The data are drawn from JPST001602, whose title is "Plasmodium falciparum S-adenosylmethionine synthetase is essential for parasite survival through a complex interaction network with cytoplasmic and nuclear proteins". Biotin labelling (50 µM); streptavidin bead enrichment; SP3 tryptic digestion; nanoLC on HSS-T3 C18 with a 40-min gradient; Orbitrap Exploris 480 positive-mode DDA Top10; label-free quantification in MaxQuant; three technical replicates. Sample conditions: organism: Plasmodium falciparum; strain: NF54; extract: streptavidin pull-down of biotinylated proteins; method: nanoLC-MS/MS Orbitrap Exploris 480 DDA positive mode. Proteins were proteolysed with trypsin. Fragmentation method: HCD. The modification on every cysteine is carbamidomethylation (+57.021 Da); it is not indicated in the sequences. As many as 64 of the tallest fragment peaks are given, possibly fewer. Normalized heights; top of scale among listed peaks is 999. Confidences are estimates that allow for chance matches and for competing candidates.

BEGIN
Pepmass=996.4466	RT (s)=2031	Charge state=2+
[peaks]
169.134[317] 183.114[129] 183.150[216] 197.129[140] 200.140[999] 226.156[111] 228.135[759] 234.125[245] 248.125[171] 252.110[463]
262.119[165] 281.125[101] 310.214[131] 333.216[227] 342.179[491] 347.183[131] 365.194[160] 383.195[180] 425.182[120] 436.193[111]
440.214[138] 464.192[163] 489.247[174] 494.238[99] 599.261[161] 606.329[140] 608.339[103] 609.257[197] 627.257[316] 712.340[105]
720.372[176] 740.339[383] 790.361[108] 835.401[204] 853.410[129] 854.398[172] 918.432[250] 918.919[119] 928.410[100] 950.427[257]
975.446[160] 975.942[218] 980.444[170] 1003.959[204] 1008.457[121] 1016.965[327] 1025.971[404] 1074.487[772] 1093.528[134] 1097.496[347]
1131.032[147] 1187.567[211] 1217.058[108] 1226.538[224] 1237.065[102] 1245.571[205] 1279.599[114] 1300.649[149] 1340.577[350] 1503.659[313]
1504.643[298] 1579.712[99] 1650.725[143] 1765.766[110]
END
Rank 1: NINFYNEFDDNCLSVK, 0.99
Modifications: only the fixed ones
Chemical formula: C87H126N22O30S
Calculated mass: 1990.8731 Da
Error: +2.8 ppm
Explained intensity: 34%
Bonds covered: 11 of 15
Measured neutral mass: 1990.879 Da
Peak labels: 200.140: a2; 228.135: b2; 333.216: y3; 342.179: b3; 425.182: internal-NFY; 489.247: b4; 606.329: y5; 720.372: y6; 835.401: y7; 950.427: y8; 1097.496: y9; 1226.538: y10; 1340.577: y11; 1503.659: y12; 1650.725: y13